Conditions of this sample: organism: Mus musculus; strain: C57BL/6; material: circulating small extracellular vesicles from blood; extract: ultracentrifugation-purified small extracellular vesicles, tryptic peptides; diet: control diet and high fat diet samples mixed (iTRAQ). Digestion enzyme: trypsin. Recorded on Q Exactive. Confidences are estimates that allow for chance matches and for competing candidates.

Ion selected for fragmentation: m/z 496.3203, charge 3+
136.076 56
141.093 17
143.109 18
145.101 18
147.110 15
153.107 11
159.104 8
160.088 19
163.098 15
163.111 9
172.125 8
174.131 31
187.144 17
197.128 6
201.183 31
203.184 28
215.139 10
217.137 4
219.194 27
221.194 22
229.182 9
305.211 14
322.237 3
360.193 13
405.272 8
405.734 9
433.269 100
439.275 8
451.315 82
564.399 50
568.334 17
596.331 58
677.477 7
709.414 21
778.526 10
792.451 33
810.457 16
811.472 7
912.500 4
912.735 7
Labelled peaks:
451.315,y1 +K(itraq8)
564.399,y2 +L
677.477,y3 +L
778.526,y4 +T
433.269,b1 +(itraq8)-Q
596.331,b2 +Y
709.414,b3 +L
810.457,b4 +T
792.451,b4-H2O
405.272,a1
568.334,a2
187.144,LT-CO internal
197.128,LT-H2O internal
215.139,LT internal
136.076,imm(Y)
305.211,tag ion
Proposed sequence: (itraq8)-QYLTLLK(itraq8) - secure
Theoretical neutral mass: 1485.9380 Da | Stretches of unproven order: none